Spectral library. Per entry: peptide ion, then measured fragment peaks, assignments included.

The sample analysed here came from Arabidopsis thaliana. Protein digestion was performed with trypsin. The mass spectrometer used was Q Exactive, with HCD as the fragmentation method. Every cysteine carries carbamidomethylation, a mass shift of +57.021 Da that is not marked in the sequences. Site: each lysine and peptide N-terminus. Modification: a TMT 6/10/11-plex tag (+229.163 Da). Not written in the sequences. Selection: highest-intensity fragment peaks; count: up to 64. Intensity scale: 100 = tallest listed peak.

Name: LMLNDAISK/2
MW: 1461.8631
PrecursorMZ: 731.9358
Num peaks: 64
110.071 8
120.080 8
136.075 5
173.148 5
175.118 4
175.155 5
176.159 6
181.060 5
186.152 4
188.159 6
226.720 7
229.163 3
230.169 100 tag ion
248.179 10
310.101 4
315.257 21 a1
343.252 39 b1
345.196 2
376.274 33 y1
377.283 3 y1 isotope
414.288 3
446.300 5 a2
463.305 28 y2
473.328 6
474.291 28 b2
505.289 2
559.391 4
576.388 10 y3
587.378 12 b3
619.363 7
620.395 10
644.329 2
647.427 31 y4
699.960 4
701.418 9 b4
703.385 8
722.937 5 p-H2O 2+
723.428 10 p-NH3 2+
723.919 4 p-NH3 2+ isotope
744.452 3
759.428 3
762.451 9 y5
816.444 38 b5
819.440 5
858.478 3 y6-H2O
859.487 4 a6
876.493 16 y6
887.482 21 b6
930.466 3
947.496 3
972.565 4 a7
989.579 14 y7
990.568 6 y7 isotope
1000.566 13 b7
1087.604 5 b8
1088.593 3 b8 isotope
1105.613 4
1120.617 19 y8
1233.709 8
1287.715 4
1288.724 5
1290.727 4
1304.750 14
1305.743 31
P(correct): 99%

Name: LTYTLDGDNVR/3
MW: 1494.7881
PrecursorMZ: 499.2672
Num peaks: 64
110.071 90
112.086 10 immonium R-NH3
115.087 8
116.070 9
119.048 7
120.081 22
136.075 86 immonium Y
158.092 18 y1-NH3
159.091 9
175.118 75 y1
185.165 9
187.144 16
197.127 8
213.160 10
226.698 17
226.729 79
230.169 71 tag ion
232.140 14
242.149 23
248.180 44
274.187 12 y2
287.097 10 int(GDN)
288.084 8 int(DGD)
315.259 14 a1
343.253 44 b1
344.214 23
346.206 9
371.206 13 y3-NH3
376.274 19
388.229 65 y3
400.273 15
416.308 10 a2
426.293 18 b2-H2O
429.303 9
432.216 14
433.295 12
444.301 100 b2
457.299 23
458.287 9
506.282 10
545.298 35
560.276 81 y5
562.342 9
571.371 9
575.288 9
576.281 9
579.369 32 a3
589.361 15
607.364 70 b3
644.372 44
664.387 13
675.298 89 y6
675.417 8
677.302 10
680.420 18 a4
690.398 57 b4-H2O
708.410 53 b4
747.427 19
748.420 8
757.456 19
758.450 10
788.385 23 y7
840.462 8
843.503 11
P(correct): 99%

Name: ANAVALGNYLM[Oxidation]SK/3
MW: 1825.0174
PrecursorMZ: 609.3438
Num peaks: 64
110.071 21
120.080 29
136.075 100 immonium Y
146.060 10
171.112 6 int(AV)
172.071 7 int(GN)
175.118 12
180.101 8
185.128 6 int(AL)
197.128 6
217.082 5
223.153 8 y2-H2O 2+
226.720 35
230.169 42 tag ion
248.179 56
250.118 6
285.156 9 int(NAV)
288.202 10
290.113 6
293.182 9
301.206 7 b1
328.700 6
335.134 5 int(GNY)
359.212 12
376.274 41 y1
401.287 6
402.183 9
415.250 11 b2
433.295 10
444.302 11
445.299 6 y2-H2O
458.290 5 a3
459.294 6
463.305 48 y2
472.294 19
486.285 43 b3
519.321 12
538.343 11
546.342 84 y3-CH4SO
553.310 6
557.357 7 a4
571.363 13
585.354 45 b4
598.377 6
612.340 13 y9-H2O 2+
642.402 8
650.344 5
656.390 75 b5
659.421 22 y4-CH4SO
666.405 6
711.460 7
723.428 6 y4
725.428 6
758.432 5
769.476 12 b6
770.476 15
772.365 6
813.465 8
826.495 12 b7
827.492 19
858.431 17
940.539 17 b8
941.543 26
943.532 8
P(correct): 99%

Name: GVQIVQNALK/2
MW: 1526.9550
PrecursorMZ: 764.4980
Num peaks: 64
110.073 7
120.082 5
136.077 8
173.152 5
175.089 8
175.120 6
175.159 6
176.162 6
188.162 8
226.729 7
228.137 5 int(VQ)
230.173 100 tag ion
248.184 10
259.199 5 a1
287.195 28 b1
293.132 6
320.143 14
338.154 11
341.223 5 int(VQI)
348.139 7
358.270 29 a2
376.281 82 y1
386.265 44 b2
447.320 14
486.331 11 a3
487.324 5
489.366 28 y2
514.326 89 b3
546.210 5
560.405 29 y3
599.417 23 a4
627.412 64 b4
657.428 6 y4-NH3
674.449 33 y4
698.488 7 a5
726.481 43 b5
743.513 5
747.444 6
755.493 5 p-H2O 2+
755.984 27 p-NH3 2+
775.502 7
776.505 8
785.483 15 y5-NH3
802.510 33 y5
844.499 11
846.532 8
847.543 11
854.542 27 b6
901.580 40 y6
915.534 7
968.586 23 b7
1014.667 17 y7
1039.626 26 b8
1040.648 14
1125.718 7
1142.733 15 y8
1152.715 13 b9
1170.719 5
1298.813 11
1352.824 6
1353.834 11
1369.863 15
1370.859 45
1375.813 5
P(correct): 99%